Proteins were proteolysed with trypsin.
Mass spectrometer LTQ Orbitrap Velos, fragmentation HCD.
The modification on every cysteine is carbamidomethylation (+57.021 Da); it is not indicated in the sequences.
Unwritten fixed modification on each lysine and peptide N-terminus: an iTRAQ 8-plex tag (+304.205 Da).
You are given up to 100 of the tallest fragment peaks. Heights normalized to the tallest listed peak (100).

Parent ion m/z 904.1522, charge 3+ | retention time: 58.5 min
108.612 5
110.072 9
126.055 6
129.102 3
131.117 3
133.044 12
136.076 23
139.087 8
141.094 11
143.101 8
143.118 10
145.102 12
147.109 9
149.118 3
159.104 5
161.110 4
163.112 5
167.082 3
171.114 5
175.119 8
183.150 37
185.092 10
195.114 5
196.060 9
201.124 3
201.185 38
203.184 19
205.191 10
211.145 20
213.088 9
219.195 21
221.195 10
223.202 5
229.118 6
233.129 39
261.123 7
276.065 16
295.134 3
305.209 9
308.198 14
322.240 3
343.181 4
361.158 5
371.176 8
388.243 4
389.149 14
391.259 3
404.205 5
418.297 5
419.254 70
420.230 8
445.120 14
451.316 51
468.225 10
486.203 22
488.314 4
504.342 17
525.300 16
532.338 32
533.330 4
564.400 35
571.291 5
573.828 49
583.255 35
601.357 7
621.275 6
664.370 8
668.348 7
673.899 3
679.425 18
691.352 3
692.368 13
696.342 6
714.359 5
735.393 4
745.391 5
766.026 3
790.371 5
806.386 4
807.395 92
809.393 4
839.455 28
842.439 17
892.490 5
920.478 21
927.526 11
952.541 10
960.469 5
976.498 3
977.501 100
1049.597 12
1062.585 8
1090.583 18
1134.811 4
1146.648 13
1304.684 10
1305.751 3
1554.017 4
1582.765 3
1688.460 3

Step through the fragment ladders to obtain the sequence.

Neutral mass 2709.435 Da (precursor m/z 904.1522, 3+).

y series, C-terminal residue first, counted from water plus a proton (19.018):
y1 451.316: +432.298 = K(+304.21)
y2 564.400: +113.084 = L/I
y3 679.425: +115.025 = D
y4 839.455: +160.030 = C(+57.02)
y5 952.541: +113.086 = L/I
y6 1049.597: +97.056 = P
y7 1146.648: +97.051 = P
What is left from the last y ion to MH+: 1563.79 = a gap of unknown composition

b series read N-terminus first; origin at a proton (1.007):
b1 419.254: +418.247 = N with the terminal +304.21
b2 532.338: +113.084 = L/I
b3 692.368: +160.030 = C(+57.02)
b4 807.395: +115.027 = D
b5 920.478: +113.083 = L/I
b6 977.501: +57.023 = G
b7 1090.583: +113.082 = L/I
b9 1304.684: +214.101 = possibly D + V (order not shown)

Joining the ladders at b 1304.684 and y 1146.648: 260.12 = possibly L/I + M(+15.99), or P + Y (order not shown)

Together the steps give NLCDLGL[gap 214.101][gap 260.12]PPLCDLK, with each open stretch written as its mass. I and L are not distinguished.

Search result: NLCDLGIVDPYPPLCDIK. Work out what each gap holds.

214.101 = VD (calculated 214.095)
260.12 = PY (calculated 260.116)
Whole peptide: calculated 2709.433 Da, measured 2709.435.

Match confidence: confident
Fragment assignments:
* 451.316 = y1
* 564.400 = y2
* 679.425 = y3
* 839.455 = y4
* 420.230 = y4++
* 952.541 = y5
* 1049.597 = y6
* 525.300 = y6++
* 1146.648 = y7
* 573.828 = y7++
* 419.254 = b1
* 532.338 = b2
* 692.368 = b3
* 807.395 = b4
* 920.478 = b5
* 977.501 = b6
* 1090.583 = b7
* 1304.684 = b9
* 790.371 = b4-NH3
* 960.469 = b6-NH3
* 391.259 = a1
* 504.342 = a2
* 664.370 = a3
* 892.490 = a5
* 1062.585 = a7
* 143.118 = int. LG-CO
* 171.114 = int. LG
* 183.150 = int. PL-CO
* 185.092 = int. DP-CO
* 195.114 = int. PP
* 201.124 = int. DL-CO
* 211.145 = int. PL
* 213.088 = int. DP
* 229.118 = int. DL
* 233.129 = int. PY-CO
* 261.123 = int. PY
* 276.065 = int. CD
* 308.198 = int. PPL
* 371.176 = int. PLC
* 389.149 = int. LCD
* 468.225 = int. PPLC
* 486.203 = int. PLCD
* 583.255 = int. PPLCD
* 696.342 = int. PPLCDI
* 133.044 = imm C(cam)
* 136.076 = imm Y
* 305.209 = tag ion